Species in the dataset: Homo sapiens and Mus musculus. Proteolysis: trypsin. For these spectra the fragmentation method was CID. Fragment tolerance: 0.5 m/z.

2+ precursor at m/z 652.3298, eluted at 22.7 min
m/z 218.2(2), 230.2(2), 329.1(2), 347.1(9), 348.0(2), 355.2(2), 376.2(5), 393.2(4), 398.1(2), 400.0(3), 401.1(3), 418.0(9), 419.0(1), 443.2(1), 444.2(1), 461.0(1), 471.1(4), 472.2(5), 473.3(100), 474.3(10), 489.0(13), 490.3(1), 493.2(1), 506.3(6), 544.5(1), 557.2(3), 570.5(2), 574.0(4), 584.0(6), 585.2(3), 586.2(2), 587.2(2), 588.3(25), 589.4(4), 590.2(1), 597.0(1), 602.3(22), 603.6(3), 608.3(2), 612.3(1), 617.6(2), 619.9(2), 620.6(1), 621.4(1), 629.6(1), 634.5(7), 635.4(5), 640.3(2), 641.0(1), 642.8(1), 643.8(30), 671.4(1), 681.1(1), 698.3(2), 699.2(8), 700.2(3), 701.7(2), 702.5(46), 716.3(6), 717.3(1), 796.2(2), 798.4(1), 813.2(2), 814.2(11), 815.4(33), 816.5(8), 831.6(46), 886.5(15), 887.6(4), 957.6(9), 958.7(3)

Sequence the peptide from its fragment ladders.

A precursor at m/z 652.3298 with charge 2+ means a neutral mass of 1302.645 Da.

The y series goes from the C-terminus, and its starting value is water plus a proton (19.018):
y1 376.2: +357.2 = K(+229.16)
y2 473.3: +97.1 = P
y3 588.3: +115.0 = D
y4 702.5: +114.2 = N
y5 815.4: +112.9 = L/I
y6 886.5: +71.1 = A
y7 957.6: +71.1 = A
Subtract the last y ion from the whole peptide (MH+): 346.1 = possibly C(+57.02) + W

Series: b; read from: N-terminus; start: a proton (1.007):
b 347.1: +346.1 = possibly C(+57.02) + W
b 418.0: +70.9 = A
b 489.0: +71.0 = A
b 602.3: +113.3 = L/I
b 716.3: +114.0 = N
Last b -> MH+ - H2O (whole peptide): 569.3 = an unresolved gap

From these steps alone: {346.1}AALNDPK(tmt). Read L as L or I.

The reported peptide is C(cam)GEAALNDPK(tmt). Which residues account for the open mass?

346.1 = C(cam)GE (calculated 346.095)
The peptide's calculated mass is 1302.644 Da.

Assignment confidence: confident
Peak identities:
| m/z | ion |
|---|---|
| 473.3 | y2 |
| 702.5 | y4 |
| 815.4 | y5 |
| 588.3 | y3 |
| 602.3 | b6 |
| 886.5 | y6 |
| 489.0 | b5 |
| 814.2 | b8-NH3 |
| 474.3 | y2 isotope |
| 418.0 | b4 |
| 957.6 | y7 |
| 347.1 | b3 |
| 699.2 | b7-NH3 |
| 816.5 | y5 isotope |
| 716.3 | b7 |
| 472.2 | b5-NH3 |
| 376.2 | y1 |
| 887.6 | y6 isotope |
| 589.4 | y3 isotope |
| 471.1 | b5-H2O |
| 400.0 | b4-H2O |
| 958.7 | y7 isotope |
| 700.2 | b7-NH3 isotope |
| 419.0 | b4 isotope |
| 717.3 | b7 isotope |